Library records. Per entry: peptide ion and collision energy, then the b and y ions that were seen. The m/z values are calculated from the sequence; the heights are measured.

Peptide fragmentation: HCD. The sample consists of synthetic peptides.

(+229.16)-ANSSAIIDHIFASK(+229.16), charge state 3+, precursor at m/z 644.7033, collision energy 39
301.207 / 3 (b_1)
376.276 / 15 (y_1)
415.250 / 3 (b_2)
463.308 / 29 (y_2)
466.282 / 3 (y_6²⁺)
502.282 / 4 (b_3)
523.795 / 1 (y_7²⁺)
534.345 / 41 (y_3)
569.806 / 34 (b_9²⁺)
589.314 / 10 (b_4)
626.348 / 6 (b_10²⁺)
660.351 / 51 (b_5)
681.413 / 100 (y_4)
699.883 / 3 (b_11²⁺)
735.401 / 1 (b_12²⁺)
773.435 / 41 (b_6)
794.497 / 22 (y_5)
886.520 / 13 (b_7)
931.556 / 4 (y_6)
1001.547 / 67 (b_8)
1046.583 / 3 (y_7)
1138.605 / 2 (b_9)

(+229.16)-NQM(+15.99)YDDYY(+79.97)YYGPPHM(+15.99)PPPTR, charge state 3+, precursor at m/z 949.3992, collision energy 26
175.119 / 10 (y_1)
344.213 / 3 (b_1)
373.219 / 4 (y_3)
426.213 / 4 (y_7²⁺)
470.272 / 7 (y_4)
474.740 / 4 (y_8²⁺)
523.266 / 75 (y_9²⁺)
551.777 / 47 (y_10²⁺)
567.325 / 100 (y_5)
619.307 / 3 (b_3)
633.308 / 19 (y_11²⁺)
714.360 / 13 (y_6)
714.840 / 18 (y_12²⁺)
782.370 / 5 (b_4)
836.355 / 5 (y_13²⁺)
851.419 / 3 (y_7)
897.397 / 12 (b_5)
917.887 / 12 (y_14²⁺)
975.400 / 6 (y_15²⁺)
1012.424 / 20 (b_6)
1045.525 / 19 (y_9)
1066.919 / 19 (b_14²⁺)
1102.546 / 18 (y_10)
1140.436 / 48 (b_15²⁺)
1175.488 / 13 (b_7)
1265.609 / 7 (y_11)
1418.517 / 15 (b_8)
1428.673 / 4 (y_12)
1581.581 / 8 (b_9)
1744.644 / 8 (b_10)
1801.665 / 8 (b_11)

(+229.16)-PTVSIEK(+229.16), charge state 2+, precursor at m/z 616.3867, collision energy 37
327.223 / 3 (b_1)
376.276 / 73 (y_1)
428.271 / 61 (b_2)
505.318 / 55 (y_2)
527.339 / 58 (b_3)
614.371 / 50 (b_4)
618.402 / 34 (y_3)
705.434 / 100 (y_4)
727.455 / 22 (b_5)
804.503 / 29 (y_5)
856.498 / 36 (b_6)
905.551 / 22 (y_6)